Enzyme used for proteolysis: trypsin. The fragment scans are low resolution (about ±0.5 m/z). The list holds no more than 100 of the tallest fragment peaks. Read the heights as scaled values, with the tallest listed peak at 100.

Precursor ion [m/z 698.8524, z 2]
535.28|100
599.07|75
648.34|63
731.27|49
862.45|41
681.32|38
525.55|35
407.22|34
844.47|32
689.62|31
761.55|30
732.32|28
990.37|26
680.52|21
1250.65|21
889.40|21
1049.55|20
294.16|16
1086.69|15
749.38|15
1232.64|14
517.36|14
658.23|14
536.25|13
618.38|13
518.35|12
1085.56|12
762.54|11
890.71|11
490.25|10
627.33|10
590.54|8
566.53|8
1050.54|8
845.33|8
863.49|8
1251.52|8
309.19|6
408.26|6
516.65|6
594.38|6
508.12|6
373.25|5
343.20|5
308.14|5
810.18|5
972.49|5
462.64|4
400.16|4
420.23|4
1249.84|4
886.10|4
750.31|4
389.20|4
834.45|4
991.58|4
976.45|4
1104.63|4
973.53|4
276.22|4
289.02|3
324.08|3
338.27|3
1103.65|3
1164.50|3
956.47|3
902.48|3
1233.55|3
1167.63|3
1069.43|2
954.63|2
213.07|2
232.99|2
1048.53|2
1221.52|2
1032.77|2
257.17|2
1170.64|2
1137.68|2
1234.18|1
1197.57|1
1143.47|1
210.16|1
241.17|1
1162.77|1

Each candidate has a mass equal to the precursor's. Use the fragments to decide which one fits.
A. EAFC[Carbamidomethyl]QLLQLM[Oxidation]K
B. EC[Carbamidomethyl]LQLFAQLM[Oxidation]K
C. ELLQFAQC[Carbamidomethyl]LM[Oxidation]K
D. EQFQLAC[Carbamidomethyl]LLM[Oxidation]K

Answer: A

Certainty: secure, 99%
Assigned peaks: [(276.22, "y2-H2O"), (294.16, "y2"), (389.20, "y3-H2O"), (407.22, "y3"), (408.26, "y3 13C"), (490.25, "b4-H2O"), (508.12, "b4"), (517.36, "y4-H2O"), (525.55, "y8^2+"), (535.28, "y4"), (536.25, "y4 13C"), (599.07, "y9^2+"), (648.34, "y5"), (689.62, "precursor-H2O^2+"), (731.27, "b6-H2O"), (749.38, "b6"), (750.31, "b6 13C"), (761.55, "y6"), (762.54, "y6 13C"), (834.45, "a7"), (844.47, "b7-H2O"), (845.33, "b7-H2O 13C"), (862.45, "b7"), (863.49, "b7 13C"), (889.40, "y7"), (972.49, "b8-H2O"), (990.37, "b8"), (1049.55, "y8"), (1050.54, "y8 13C"), (1085.56, "b9-H2O"), (1103.65, "b9"), (1232.64, "b10-H2O"), (1250.65, "b10 or y10-NH3")]